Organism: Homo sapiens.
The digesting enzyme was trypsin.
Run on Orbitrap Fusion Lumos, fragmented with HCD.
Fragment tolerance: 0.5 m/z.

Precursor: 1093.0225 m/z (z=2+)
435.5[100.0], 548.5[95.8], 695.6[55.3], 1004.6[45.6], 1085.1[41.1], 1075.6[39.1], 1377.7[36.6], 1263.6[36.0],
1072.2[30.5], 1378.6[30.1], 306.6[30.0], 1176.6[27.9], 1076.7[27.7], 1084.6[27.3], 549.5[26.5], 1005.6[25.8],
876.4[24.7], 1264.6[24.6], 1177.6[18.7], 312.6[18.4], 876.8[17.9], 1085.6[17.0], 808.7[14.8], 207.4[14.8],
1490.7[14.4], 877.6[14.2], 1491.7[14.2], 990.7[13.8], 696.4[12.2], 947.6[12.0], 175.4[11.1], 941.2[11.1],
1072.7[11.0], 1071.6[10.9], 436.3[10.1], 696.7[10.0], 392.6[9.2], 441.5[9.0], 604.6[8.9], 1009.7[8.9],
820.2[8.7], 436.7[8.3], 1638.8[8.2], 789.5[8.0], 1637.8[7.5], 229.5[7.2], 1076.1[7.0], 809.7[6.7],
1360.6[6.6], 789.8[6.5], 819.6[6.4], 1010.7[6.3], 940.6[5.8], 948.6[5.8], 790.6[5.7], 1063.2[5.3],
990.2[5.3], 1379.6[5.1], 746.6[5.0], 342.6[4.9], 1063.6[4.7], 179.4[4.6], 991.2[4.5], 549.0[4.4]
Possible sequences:
  [Carbamyl]-YVELFLNSTAGASGGAYEHR (prob. 90%)
PTMs: carbamylation on the N-terminus; Calculated monoisotopic mass: 2184.0236 Da; Precursor error: +3.1 ppm; Bonds covered: 16 of 19; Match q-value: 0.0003; Species: Homo sapiens; Observed mass: 2184.030 Da
Labelled peaks: 435.5 -> b_3, 548.5 -> b_4, 695.6 -> b_5, 1004.6 -> y_10, 1075.6 -> y_11, 1377.7 -> y_14, 1263.6 -> y_13, 1378.6 -> y_14 iso1, 306.6 -> b_2, 1176.6 -> y_12, 1005.6 -> y_10 iso1, 876.4 -> y_8 or y_17++, 1264.6 -> y_13 iso1, 1177.6 -> y_12 iso1, 312.6 -> y_2, 808.7 -> b_6, 207.4 -> b_1, 1490.7 -> y_15, 1491.7 -> y_15 iso1, 696.4 -> b_5 iso1, 947.6 -> y_9, 175.4 -> y_1, 436.3 -> b_3 iso1, 441.5 -> y_3, 604.6 -> y_4, 1009.7 -> b_8, 1638.8 -> y_16 iso1, 789.5 -> y_7, 1637.8 -> y_16, 809.7 -> b_6 iso1, 1360.6 -> y_14-NH3, 819.6 -> y_16++, 1010.7 -> b_8 iso1, 940.6 -> y_18++, 948.6 -> y_9 iso1, 990.2 -> y_19++, 179.4 -> a_1